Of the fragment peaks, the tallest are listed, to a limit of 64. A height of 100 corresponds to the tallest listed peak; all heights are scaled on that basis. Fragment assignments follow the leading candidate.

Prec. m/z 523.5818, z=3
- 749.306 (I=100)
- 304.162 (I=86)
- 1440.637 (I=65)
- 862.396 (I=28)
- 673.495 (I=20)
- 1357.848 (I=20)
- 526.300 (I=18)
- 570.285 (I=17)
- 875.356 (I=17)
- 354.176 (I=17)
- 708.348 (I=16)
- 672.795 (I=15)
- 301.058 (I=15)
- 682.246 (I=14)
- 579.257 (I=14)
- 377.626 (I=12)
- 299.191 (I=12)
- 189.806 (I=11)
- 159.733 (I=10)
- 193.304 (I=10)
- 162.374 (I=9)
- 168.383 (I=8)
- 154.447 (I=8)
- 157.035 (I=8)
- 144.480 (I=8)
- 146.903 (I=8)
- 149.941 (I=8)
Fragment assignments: y2+ = 304.162, b7++ = 354.176, b6+ = 570.285, y10++ = 579.257, y6+ = 749.306, y7+ = 862.396, y13+ = 1440.637
Interpretation: KPADSAHITNDDER - 90%
Chemical formula: C63H101N21O26 | Calculated mass: 1567.7227 Da | Explained intensity: 57% | Protein: Structural maintenance of chromosomes flexible hinge domain-containing protein 1 (Smchd1, Q6P5D8) | Species: Mus musculus | Neutral mass: 1567.724 Da | Residues whose order the peaks leave open: P2-D4, S5-A6, T9-D12, E13-R14

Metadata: Taxonomy: Mus musculus. Recorded for this sample: material: RNA pull-down eluate from differentiated neuronal cell lysate; extract: desthiobiotinylated RNA affinity purification. Proteins were subjected to digestion with trypsin. Source instrument: Q Exactive HF. Note that fragments of known charge are reported as if singly charged.